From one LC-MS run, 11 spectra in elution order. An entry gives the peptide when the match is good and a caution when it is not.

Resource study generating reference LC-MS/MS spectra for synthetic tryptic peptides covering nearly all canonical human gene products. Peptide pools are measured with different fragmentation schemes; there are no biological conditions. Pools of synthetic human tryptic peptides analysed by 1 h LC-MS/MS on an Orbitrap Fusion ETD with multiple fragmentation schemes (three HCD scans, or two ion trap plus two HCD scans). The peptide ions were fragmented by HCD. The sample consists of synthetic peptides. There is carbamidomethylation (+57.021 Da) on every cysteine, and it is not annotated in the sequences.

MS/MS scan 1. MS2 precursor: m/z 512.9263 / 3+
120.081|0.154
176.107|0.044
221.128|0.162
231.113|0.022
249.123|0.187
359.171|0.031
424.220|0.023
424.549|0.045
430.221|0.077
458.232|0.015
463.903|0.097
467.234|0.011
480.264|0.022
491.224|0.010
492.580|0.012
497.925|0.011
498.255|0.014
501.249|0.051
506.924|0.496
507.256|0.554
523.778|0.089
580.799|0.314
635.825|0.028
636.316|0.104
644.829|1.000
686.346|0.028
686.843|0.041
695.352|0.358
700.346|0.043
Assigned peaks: 480.264 is y7++; 523.778 is y8++ +S; 580.799 is y9++ +N; 644.829 is y10++ +Q; 430.221 is y10+++; 695.352 is y11++ +T; 463.903 is y11+++; 249.123 is b2+ +FT; 491.224 is b4+ +QN; 635.825 is y10-H2O++; 636.316 is y10-NH3++; 686.346 is y11-H2O++; 686.843 is y11-NH3++; 231.113 is b2-H2O+; 359.171 is b3-H2O+; 221.128 is a2+; 506.924 is precursor-H2O+++; 507.256 is precursor-NH3+++; 501.249 is LYSH internal; 120.081 is imm. F
Hits:
1. FTQNSQLYSHRR: 0.90

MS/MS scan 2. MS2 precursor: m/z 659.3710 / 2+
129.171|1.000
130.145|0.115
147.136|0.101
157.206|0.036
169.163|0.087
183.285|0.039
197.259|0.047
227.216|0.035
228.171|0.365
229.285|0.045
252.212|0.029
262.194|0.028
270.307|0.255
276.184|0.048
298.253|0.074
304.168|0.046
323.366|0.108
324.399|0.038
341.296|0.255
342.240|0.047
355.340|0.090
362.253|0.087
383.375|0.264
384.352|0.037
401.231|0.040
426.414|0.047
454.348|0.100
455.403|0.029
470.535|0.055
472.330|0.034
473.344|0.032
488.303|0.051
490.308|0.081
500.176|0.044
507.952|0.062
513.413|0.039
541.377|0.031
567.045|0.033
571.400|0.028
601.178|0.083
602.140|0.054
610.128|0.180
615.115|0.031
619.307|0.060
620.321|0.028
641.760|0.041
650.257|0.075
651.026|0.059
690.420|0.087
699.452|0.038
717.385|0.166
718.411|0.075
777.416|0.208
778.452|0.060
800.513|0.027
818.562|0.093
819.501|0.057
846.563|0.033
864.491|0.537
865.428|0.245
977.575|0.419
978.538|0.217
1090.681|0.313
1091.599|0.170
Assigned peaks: 619.307 is y5+; 228.171 is b2+ +VK; 454.348 is b4+ +LL; 541.377 is b5+ +S; 699.452 is b7+ +SA
Hits:
1. VKLLSSAEQSQK: 0.90

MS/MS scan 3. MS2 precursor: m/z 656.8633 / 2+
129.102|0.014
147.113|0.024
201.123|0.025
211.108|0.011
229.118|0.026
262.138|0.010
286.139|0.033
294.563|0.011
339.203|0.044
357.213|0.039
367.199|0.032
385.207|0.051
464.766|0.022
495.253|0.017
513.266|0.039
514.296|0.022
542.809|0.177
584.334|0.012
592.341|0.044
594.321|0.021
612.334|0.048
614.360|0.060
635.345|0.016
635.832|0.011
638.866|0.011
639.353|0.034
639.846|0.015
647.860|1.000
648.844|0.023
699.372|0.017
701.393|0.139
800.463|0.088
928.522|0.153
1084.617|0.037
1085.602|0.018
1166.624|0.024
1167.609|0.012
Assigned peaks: 147.113 is y1+ +K; 262.138 is y2+ +D; 614.360 is y5+ +PRV; 701.393 is y6+ +S; 800.463 is y7+ +V; 928.522 is y8+ +Q; 464.766 is y8++; 514.296 is y9++ +V; 1084.617 is y10+ +G; 542.809 is y10++; 592.341 is y11++ +V; 229.118 is b2+ +EV; 286.139 is b3+ +G; 385.207 is b4+ +V; 513.266 is b5+ +Q; 612.334 is b6+ +V; 699.372 is b7+ +S; 1166.624 is b11+; 129.102 is y1-H2O+; 211.108 is b2-H2O+; 367.199 is b4-H2O+; 495.253 is b5-H2O+; 594.321 is b6-H2O+; 201.123 is a2+; 357.213 is a4+; 647.860 is precursor-H2O++
Hits:
1. EVGVQVSPRVDK: 0.99

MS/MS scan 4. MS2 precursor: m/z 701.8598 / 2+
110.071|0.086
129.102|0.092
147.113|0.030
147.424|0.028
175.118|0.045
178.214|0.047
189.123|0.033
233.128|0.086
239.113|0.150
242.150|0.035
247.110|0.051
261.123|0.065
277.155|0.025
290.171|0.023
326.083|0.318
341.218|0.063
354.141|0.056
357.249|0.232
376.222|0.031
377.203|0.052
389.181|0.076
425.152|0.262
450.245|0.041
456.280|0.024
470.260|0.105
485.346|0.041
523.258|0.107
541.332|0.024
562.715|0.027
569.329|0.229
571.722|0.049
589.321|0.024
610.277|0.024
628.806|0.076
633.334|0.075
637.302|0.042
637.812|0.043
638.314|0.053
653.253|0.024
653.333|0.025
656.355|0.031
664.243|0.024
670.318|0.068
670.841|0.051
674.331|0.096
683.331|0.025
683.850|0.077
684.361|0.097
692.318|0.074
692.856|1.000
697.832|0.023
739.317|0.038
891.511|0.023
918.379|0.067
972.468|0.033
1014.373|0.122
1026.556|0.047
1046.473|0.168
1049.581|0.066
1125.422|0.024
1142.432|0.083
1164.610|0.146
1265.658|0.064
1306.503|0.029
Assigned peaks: 147.113 is y1+ +K; 357.249 is y3+ +PL; 485.346 is y4+ +K; 891.511 is y7+ +FCV; 1049.581 is y9+ +GT; 1164.610 is y10+ +D; 1265.658 is y11+ +T; 633.334 is y11++; 239.113 is b2+ +HT; 354.141 is b3+ +D; 918.379 is b8+; 1046.473 is b9+ +K; 628.806 is b11++ +PL; 129.102 is y1-H2O+; 692.856 is precursor-H2O++; 110.071 is imm. H
Hits:
1. HTDGTFCVKPLK: 0.99

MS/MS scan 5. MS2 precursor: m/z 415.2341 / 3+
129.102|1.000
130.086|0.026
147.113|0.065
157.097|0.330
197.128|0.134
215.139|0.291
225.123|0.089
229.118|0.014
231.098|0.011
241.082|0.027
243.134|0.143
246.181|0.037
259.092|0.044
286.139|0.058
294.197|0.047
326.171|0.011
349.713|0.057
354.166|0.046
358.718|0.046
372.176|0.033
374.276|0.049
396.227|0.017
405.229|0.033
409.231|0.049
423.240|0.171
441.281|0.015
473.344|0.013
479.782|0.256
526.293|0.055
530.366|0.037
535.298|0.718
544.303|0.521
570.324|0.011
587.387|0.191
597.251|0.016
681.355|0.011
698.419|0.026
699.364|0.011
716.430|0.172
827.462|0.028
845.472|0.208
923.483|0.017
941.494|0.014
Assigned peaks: 147.113 is y1+ +K; 246.181 is y2+ +V; 374.276 is y3+ +K; 473.344 is y4+ +V; 530.366 is y5+ +G; 587.387 is y6+ +G; 294.197 is y6++; 716.430 is y7+ +E; 358.718 is y7++; 845.472 is y8+ +E; 423.240 is y8++; 479.782 is y9++ +I; 544.303 is y10++ +E; 396.227 is y11+++ +V; 157.097 is b2+ +GV; 286.139 is b3+ +E; 130.086 is y1-NH3+; 698.419 is y7-H2O+; 349.713 is y7-H2O++; 827.462 is y8-H2O+; 535.298 is y10-H2O++; 129.102 is a2+; 409.231 is precursor-H2O+++; 215.139 is EI-CO internal; 225.123 is EI-H2O internal; 229.118 is VE internal; 231.098 is EE-CO internal; 241.082 is EE-H2O internal; 243.134 is EI internal; 259.092 is EE internal; 354.166 is EIE-H2O internal; 372.176 is EIE internal
Hits:
1. GVEIEEGGVKVK: 0.99

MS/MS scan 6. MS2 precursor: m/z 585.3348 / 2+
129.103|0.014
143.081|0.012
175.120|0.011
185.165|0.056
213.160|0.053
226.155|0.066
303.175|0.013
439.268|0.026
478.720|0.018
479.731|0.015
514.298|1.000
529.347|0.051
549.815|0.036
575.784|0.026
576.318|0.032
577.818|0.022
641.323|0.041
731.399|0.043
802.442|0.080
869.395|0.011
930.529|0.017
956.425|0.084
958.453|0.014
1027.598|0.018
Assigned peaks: 175.120 is y1+ +R; 303.175 is y3+ +GA; 529.347 is y5+ +LL; 731.399 is y7+ +SD; 802.442 is y8+ +A; 930.529 is y9+ +K; 1027.598 is y10+ +P; 514.298 is y10++; 549.815 is y11++ +A; 143.081 is b2+ +AA; 439.268 is b5+ +PKA; 641.323 is b7+ +SD; 226.155 is PK internal
Hits:
1. AAPKASDLLGAR: 0.99

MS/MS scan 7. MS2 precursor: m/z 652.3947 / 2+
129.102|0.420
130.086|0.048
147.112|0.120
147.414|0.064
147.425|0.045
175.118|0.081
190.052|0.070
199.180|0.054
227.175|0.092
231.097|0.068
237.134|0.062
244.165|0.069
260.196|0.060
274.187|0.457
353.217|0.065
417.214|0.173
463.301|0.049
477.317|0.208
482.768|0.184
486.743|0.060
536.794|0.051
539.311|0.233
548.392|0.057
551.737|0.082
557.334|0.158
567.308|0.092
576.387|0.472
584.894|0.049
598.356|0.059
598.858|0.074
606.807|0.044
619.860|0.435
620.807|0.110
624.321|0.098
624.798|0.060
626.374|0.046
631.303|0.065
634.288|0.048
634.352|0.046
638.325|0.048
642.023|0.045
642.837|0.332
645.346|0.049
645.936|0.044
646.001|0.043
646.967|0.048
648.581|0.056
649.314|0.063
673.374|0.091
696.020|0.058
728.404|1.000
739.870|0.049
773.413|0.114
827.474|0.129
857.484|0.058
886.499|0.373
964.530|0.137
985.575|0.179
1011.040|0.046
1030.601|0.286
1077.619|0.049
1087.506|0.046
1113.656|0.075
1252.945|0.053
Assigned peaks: 175.118 is y1+ +R; 274.187 is y2+ +V; 728.404 is y7+; 827.474 is y8+ +V; 964.530 is y9+ +H; 482.768 is y9++; 1077.619 is y10+ +I; 539.311 is y10++; 227.175 is b2+ +II; 477.317 is b4+ +IH; 576.387 is b5+ +V; 1030.601 is b10+; 199.180 is a2+; 548.392 is a5+; 237.134 is HV internal; 463.301 is IIHV internal
Hits:
1. IIIHVPGGKDVR: 0.99

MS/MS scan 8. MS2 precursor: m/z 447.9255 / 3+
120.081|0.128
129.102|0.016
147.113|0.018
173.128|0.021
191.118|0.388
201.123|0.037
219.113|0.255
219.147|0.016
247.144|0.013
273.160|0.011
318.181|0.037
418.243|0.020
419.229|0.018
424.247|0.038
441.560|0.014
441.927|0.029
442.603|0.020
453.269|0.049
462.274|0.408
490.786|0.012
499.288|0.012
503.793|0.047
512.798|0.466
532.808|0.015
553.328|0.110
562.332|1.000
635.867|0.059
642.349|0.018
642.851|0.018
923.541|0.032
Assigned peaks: 147.113 is y1+ +K; 923.541 is y8+; 462.274 is y8++; 512.798 is y9++ +T; 562.332 is y10++ +V; 635.867 is y11++ +F; 424.247 is y11+++; 219.113 is b2+ +AF; 318.181 is b3+ +V; 419.229 is b4+ +T; 129.102 is y1-H2O+; 453.269 is y8-H2O++; 503.793 is y9-H2O++; 553.328 is y10-H2O++; 191.118 is a2+; 173.128 is VT-CO internal; 201.123 is VT internal; 219.147 is FV-CO internal; 247.144 is FV internal; 120.081 is imm. F
Hits:
1. AFVTPSVLRSHK: 0.90

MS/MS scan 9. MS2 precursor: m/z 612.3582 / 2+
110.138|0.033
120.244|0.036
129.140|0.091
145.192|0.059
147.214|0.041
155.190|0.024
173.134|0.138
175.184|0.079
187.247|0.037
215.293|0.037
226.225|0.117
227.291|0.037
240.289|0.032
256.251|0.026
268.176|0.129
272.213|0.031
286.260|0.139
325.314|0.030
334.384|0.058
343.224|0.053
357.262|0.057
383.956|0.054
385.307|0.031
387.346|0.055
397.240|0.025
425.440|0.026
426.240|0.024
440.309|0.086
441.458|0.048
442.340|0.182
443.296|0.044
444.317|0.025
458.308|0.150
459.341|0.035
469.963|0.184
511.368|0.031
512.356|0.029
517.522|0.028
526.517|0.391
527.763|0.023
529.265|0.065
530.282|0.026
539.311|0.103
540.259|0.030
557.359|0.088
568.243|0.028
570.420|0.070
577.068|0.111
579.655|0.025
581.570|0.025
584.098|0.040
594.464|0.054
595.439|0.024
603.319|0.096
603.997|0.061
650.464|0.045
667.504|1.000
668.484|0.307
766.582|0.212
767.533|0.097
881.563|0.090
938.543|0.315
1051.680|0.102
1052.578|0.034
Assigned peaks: 938.543 is y9+
Hits:
1. ATLGDVPKPGLR: 0.60

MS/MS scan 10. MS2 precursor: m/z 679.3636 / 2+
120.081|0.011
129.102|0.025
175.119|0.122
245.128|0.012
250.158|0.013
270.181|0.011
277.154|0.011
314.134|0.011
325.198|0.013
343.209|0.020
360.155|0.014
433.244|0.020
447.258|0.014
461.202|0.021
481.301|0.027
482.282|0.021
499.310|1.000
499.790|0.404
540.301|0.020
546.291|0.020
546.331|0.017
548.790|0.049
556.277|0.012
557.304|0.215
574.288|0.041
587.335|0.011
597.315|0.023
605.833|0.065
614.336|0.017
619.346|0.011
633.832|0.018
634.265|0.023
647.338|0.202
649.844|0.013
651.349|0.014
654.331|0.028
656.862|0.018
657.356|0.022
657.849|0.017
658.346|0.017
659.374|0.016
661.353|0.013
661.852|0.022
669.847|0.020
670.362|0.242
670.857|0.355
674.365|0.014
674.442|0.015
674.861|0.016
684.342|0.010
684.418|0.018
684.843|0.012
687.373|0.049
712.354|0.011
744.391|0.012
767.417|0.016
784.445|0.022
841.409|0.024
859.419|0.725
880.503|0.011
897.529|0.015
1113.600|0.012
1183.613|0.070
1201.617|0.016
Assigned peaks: 175.119 is y1+ +R; 499.310 is y4+ +PAR; 614.336 is y5+ +D; 784.445 is y7+ +LG; 897.529 is y8+ +L; 499.790 is y9++ +T; 1113.600 is y10+ +D; 557.304 is y10++; 605.833 is y11++ +P; 245.128 is b2+ +FP; 360.155 is b3+ +D; 461.202 is b4+ +T; 574.288 is b5+ +L; 687.373 is b6+ +L; 744.391 is b7+ +G; 859.419 is b8+ +D; 1183.613 is b11+ +PAR; 481.301 is y4-H2O+; 482.282 is y4-NH3+; 597.315 is y5-NH3+; 654.331 is y6-NH3+; 767.417 is y7-NH3+; 880.503 is y8-NH3+; 548.790 is y10-NH3++; 556.277 is b5-H2O+; 841.409 is b8-H2O+; 546.291 is a5+; 659.374 is a6+; 670.362 is precursor-H2O++; 670.857 is precursor-NH3++; 314.134 is PDT internal; 325.198 is PAR internal; 540.301 is PDTLL internal; 120.081 is imm. F
Hits:
1. FPDTLLGDPARR: 0.99

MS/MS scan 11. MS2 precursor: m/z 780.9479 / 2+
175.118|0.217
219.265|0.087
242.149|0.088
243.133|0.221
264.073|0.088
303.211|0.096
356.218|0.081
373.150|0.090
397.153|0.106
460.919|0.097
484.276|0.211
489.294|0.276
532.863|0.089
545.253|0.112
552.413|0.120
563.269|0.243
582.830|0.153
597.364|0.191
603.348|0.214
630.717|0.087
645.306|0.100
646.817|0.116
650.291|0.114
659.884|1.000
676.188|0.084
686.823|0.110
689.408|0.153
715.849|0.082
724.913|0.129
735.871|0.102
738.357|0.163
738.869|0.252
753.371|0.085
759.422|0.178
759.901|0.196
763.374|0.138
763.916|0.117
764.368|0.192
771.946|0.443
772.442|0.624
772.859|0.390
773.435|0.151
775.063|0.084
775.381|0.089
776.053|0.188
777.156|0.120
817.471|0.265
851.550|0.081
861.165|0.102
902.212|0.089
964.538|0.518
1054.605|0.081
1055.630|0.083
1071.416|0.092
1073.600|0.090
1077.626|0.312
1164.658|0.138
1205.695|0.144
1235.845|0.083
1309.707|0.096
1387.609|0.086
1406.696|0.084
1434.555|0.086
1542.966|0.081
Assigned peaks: 175.118 is y1+ +R; 303.211 is y2+ +K; 489.294 is y3+ +W; 689.408 is y5+ +TV; 817.471 is y6+ +Q; 964.538 is y7+ +F; 1077.626 is y8+ +L; 1205.695 is y9+ +Q; 603.348 is y9++; 659.884 is y10++ +L; 243.133 is b2+ +IE; 356.218 is b3+ +L; 484.276 is b4+ +Q; 597.364 is b5+ +L; 1054.605 is b9-H2O+; 771.946 is precursor-H2O++; 772.442 is precursor-NH3++; 242.149 is LQ internal
Hits:
1. IELQLFQTVWKR: 0.99